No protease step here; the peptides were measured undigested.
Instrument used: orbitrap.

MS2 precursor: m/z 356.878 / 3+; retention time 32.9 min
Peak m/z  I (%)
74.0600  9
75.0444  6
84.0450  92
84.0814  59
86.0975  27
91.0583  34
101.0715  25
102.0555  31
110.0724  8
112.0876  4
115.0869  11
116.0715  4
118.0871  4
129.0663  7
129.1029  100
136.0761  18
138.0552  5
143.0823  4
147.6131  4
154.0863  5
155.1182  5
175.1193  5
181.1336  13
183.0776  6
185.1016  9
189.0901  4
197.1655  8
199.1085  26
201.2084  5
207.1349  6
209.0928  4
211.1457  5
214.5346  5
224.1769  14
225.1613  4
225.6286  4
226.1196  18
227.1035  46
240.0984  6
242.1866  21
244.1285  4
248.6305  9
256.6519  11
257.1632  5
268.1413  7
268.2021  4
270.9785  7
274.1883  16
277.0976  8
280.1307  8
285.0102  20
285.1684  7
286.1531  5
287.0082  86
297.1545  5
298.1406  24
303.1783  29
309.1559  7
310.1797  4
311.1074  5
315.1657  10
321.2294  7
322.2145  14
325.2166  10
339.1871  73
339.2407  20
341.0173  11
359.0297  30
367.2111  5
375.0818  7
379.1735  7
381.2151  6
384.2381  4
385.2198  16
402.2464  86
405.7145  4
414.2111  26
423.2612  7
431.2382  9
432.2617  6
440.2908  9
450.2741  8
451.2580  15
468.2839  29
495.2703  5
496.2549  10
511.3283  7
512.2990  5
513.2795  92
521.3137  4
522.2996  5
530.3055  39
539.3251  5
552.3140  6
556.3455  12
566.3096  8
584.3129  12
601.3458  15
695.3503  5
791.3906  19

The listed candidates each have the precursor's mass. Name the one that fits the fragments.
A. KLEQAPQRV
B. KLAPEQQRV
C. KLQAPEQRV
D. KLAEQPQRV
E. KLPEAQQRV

Option E. Matched b and y ions by option: 4 for A, 6 for B, 4 for C, 4 for D and 9 for E.

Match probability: 99%
Peak assignments: 513.2795 is y4-NH3 | 84.0450 is imm E-H2O | 402.2464 is y3 | 84.0814 is imm K-NH3 | 530.3055 is y4 | 102.0555 is imm E | 468.2839 is b4 | 86.0975 is imm L/I | 101.0715 is imm Q | 298.1406 is internal-PEA | 242.1866 is b2 | 339.2407 is b3 | 385.2198 is y3-NH3 | 274.1883 is y2 | 601.3458 is y5 | 451.2580 is b4-NH3 | 322.2145 is b3-NH3 | 224.1769 is b2-H2O | 584.3129 is y5-NH3 | 440.2908 is a4 | 450.2741 is b4-H2O | 280.1307 is internal-PEA-H2O | 321.2294 is b3-H2O | 511.3283 is a5 | 539.3251 is b5 | 522.2996 is b5-NH3 | 257.1632 is y2-NH3 | 512.2990 is y4-H2O | 118.0871 is y1 | 384.2381 is y3-H2O | 112.0876 is imm R-NH3 | 225.1613 is b2-NH3 | 521.3137 is b5-H2O | 405.7145 is y7-NH3++